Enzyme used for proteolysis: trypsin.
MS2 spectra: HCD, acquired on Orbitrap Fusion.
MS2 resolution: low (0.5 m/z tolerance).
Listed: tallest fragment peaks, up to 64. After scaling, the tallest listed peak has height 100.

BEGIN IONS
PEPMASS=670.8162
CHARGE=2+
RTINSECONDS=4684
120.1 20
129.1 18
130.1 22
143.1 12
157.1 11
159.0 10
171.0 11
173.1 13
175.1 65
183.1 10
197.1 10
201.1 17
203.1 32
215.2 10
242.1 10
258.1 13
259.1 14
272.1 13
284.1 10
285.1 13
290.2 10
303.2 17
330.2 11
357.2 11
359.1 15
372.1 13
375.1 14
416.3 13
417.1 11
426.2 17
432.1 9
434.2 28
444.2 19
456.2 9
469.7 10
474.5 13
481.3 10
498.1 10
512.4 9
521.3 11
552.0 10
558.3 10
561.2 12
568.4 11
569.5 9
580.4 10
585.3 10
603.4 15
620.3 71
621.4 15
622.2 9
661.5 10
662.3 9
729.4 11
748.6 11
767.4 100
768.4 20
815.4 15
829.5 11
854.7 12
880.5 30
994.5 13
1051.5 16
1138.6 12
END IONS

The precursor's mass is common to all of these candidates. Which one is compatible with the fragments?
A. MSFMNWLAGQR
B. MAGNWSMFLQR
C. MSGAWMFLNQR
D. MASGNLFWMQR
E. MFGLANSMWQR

Selected: D, MASGNLFWMQR.

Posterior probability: 99%
Peak annotations: 767.4 is y5, 620.3 is y4, 175.1 is y1 or a2, 203.1 is b2, 880.5 is y6, 434.2 is y3, 120.1 is imm. F, 768.4 is y5 13C, 444.2 is b5-NH3, 303.2 is y2, 1051.5 is y8, 621.4 is y4 13C, 416.3 is y3-H2O, 272.1 is b3-H2O, 994.5 is y7, 285.1 is y2-H2O, 1138.6 is y9, 157.1 is y1-H2O, 159.0 is imm. W, 290.2 is b3